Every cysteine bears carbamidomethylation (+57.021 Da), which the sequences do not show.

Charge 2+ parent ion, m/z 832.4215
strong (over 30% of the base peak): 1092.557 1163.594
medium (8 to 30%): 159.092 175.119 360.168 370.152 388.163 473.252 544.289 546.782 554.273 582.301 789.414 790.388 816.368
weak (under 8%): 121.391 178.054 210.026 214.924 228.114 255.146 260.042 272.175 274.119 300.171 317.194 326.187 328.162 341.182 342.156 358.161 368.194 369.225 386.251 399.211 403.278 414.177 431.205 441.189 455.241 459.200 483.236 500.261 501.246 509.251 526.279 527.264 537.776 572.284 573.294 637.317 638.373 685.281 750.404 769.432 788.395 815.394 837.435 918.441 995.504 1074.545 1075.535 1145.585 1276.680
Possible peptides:
1) GGSWLAPGTSLHTSHR (99%)
Modified residues: none; Chemical formula: C72H110N24O22; Precursor error: +3.5 ppm; Residues whose order the peaks leave open: G1-W4, G8-T9, S14-H15
Peak identities:
imm(W): 159.092
y1: 175.119
int WL-CO: 272.175
int SW: 274.119
int WL: 300.171
a4: 360.168
b4-H2O: 370.152
b4: 388.163
y3: 399.211
a5: 473.252
b5-H2O: 483.236
y4: 500.261
b5: 501.246
y10-H2O(2+): 537.776
a6: 544.289
y10(2+): 546.782
b6-H2O: 554.273
b6: 572.284
y11-H2O(2+): 573.294
y11(2+): 582.301
y5: 637.317
y6: 750.404
y7: 837.435
y9: 995.504
y10-H2O: 1074.545
y10-NH3: 1075.535
y10: 1092.557
y11-H2O: 1145.585
y11: 1163.594
y12: 1276.680

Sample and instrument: The sample under study is from Candidatus Nitrospira inopinata. Digestion protease: trypsin. Instrument used: Q Exactive HF. Fragmentation used: HCD.